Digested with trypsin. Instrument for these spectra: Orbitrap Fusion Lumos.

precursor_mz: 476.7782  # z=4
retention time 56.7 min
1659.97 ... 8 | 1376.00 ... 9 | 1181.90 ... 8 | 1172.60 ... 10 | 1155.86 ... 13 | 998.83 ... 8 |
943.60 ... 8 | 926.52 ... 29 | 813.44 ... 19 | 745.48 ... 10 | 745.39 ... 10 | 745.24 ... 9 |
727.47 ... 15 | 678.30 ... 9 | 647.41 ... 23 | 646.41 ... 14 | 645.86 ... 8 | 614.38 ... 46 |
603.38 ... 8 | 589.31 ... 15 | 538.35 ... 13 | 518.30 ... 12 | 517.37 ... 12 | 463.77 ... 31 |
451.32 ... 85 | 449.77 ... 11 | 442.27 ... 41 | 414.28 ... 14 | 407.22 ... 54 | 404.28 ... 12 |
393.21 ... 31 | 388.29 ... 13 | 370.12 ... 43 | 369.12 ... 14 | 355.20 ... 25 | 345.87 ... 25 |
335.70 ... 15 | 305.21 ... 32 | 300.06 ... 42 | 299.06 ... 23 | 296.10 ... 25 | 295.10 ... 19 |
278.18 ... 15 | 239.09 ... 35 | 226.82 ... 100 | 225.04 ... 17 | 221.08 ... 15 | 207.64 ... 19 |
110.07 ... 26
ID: (tmtpro)-HLEELHNLYK(tmtpro)
Conf.: about even
Alternative assignments: (tmtpro)-HIEELHNLYK(tmtpro) [about even]
Leucine and isoleucine cannot be told apart here.
Neutral mass: 1903.084 Da
Annotation under the best match: 451.32 y1 | 614.38 y2 | 727.47 y3 | 442.27 b1 | 278.18 b2 2+ | 813.44 b4 | 407.22 b4 2+ | 926.52 b5 | 463.77 b5 2+ | 355.20 b6 3+ | 393.21 b7 3+ | 645.86 b8 2+ | 414.28 a1 | 110.07 imm H | 305.21 tag ion